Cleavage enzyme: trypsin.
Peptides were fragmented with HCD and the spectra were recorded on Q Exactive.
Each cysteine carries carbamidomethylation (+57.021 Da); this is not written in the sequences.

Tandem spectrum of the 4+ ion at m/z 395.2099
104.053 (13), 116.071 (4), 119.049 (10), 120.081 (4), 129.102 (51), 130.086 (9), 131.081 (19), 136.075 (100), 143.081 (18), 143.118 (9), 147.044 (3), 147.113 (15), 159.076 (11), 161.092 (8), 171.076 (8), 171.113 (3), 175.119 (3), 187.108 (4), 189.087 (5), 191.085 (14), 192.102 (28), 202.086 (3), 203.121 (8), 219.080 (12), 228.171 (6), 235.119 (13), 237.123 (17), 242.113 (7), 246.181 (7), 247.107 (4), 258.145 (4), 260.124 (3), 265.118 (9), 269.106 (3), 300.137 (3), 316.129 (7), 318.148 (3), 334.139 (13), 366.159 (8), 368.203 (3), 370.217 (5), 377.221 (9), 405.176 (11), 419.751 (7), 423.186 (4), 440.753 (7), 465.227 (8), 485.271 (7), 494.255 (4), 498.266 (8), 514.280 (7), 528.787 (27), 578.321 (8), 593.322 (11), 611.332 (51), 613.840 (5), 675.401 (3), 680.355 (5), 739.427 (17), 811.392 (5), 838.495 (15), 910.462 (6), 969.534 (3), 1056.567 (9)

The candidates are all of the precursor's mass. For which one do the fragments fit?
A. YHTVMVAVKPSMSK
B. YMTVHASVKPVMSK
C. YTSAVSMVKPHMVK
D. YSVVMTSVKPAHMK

C = YTSAVSMVKPHMVK.

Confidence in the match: almost certain, 99%
Identified fragments: 104.053: imm(M) | 129.102: y1-H2O | 130.086: y1-NH3 | 131.081: internal SA-CO | 136.075: imm(Y) | 143.118: internal AV-CO | 147.113: y1 | 159.076: internal SA | 161.092: internal TS-CO | 171.076: internal TS-H2O | 171.113: internal AV | 187.108: internal VS | 189.087: internal TS | 191.085: internal SM-CO | 219.080: internal SM | 228.171: y2-H2O | 235.119: internal PH | 237.123: a2 | 242.113: internal TSA-H2O | 246.181: y2 | 247.107: b2-H2O | 258.145: internal SAV | 260.124: internal TSA | 265.118: b2 | 269.106: internal HM | 300.137: internal VSM-H2O | 318.148: internal VSM | 334.139: b3-H2O | 366.159: internal PHM | 370.217: y6 2+ | 377.221: y3 | 405.176: b4-H2O | 419.751: y7 2+ | 423.186: b4 | 465.227: internal PHMV | 485.271: y8 2+ | 494.255: internal KPHM | 514.280: y4 | 528.787: y9 2+ | 578.321: y10 2+ | 611.332: y5 | 613.840: y11 2+ | 739.427: y6 | 838.495: y7 | 969.534: y8 | 1056.567: y9